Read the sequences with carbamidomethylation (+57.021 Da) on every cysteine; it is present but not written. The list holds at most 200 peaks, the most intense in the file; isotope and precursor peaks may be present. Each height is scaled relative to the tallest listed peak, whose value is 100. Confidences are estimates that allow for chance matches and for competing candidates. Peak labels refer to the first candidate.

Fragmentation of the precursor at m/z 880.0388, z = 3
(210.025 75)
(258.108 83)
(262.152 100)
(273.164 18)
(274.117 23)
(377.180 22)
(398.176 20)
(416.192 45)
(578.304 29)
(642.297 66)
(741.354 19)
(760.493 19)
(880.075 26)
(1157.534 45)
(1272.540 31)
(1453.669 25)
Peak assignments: y2 262.152, b3 258.108, y5 642.297, y12 1157.534, y3 377.180
Best match: AADWTSDGSDFGGVDSGGGSAVHQDSR
P(correct): 90%
Not ruled out: none found
PTMs: none; Calculated mass: 2637.0964 Da; Cleavages seen: 5 of 26; Protein match: DUF4460 domain-containing protein (LtaPh_2619800, A0A640KJ79); Position in protein: 119-145; Protein's organism: Leishmania tarentolae; Precursor neutral mass: 2637.095 Da; Order not fixed by the main ion series: A1-D3, W4-D15, S16-V22, H23-Q24, S26-R27

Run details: The study covers Leishmania tarentolae and Trypanosoma cruzi cruzi. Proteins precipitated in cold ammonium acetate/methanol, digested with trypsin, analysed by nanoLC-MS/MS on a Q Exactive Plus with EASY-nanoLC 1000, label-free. The proteins underwent trypsin digestion.